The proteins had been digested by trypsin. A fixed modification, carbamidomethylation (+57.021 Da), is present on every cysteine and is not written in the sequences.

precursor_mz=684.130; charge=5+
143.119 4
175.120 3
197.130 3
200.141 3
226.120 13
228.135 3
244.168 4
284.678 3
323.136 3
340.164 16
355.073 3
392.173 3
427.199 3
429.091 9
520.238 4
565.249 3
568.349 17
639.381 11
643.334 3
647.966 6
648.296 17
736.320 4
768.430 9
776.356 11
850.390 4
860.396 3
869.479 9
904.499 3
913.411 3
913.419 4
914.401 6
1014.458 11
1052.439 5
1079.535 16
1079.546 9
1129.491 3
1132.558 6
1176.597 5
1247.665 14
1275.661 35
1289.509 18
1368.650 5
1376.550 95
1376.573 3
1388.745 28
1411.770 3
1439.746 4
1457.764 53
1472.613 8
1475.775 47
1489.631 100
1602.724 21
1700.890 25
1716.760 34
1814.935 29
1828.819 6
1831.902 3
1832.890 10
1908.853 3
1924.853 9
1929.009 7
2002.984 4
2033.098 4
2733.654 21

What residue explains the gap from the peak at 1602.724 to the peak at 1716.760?
They sit 114.036 apart, and that matches asparagine (N) (residue mass 114.043).

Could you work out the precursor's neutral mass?
The neutral mass is 3415.614 Da, from (m/z − 1.00728) × 5.

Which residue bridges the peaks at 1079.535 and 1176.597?
A difference of 97.062 is observed; it matches proline (P), residue mass 97.053.

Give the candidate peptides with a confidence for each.
VSIHSLGHM(+15.99)TPVLSPQNLLSCDTHQQQGCR [99%]

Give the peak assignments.
175.120	y1
392.173	y3
520.238	y4
648.296	y5
776.356	y6
913.411	y7
1014.458	y8
1129.491	y9
565.249	y9 2+
1289.509	y10
1376.550	y11
1489.631	y12
1602.724	y13
1716.760	y14
647.966	y16 3+
1079.535	b10
1176.597	b11
1275.661	b12
1388.745	b13
1475.775	b14
1700.890	b16
1814.935	b17
1472.613	y12-NH3
736.320	y12-H2O 2+
914.401	y15-NH3 2+
1924.853	y16-NH3
1411.770	b14-CH4SO
1457.764	b14-H2O
1247.665	a12
197.130	internal PV
200.141	internal NL-CO
226.120	internal PQ
228.135	internal NL
340.164	internal PQN
427.199	internal SPQN

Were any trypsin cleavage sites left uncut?
Zero.

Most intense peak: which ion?
m/z 1489.631 is due to y12, that is, the last 12 residues (LSCDTHQQQGCR), charge 1+.

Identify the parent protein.
Tubulointerstitial nephritis antigen-like (TINAGL1, Q9GZM7), residues 242 to 271.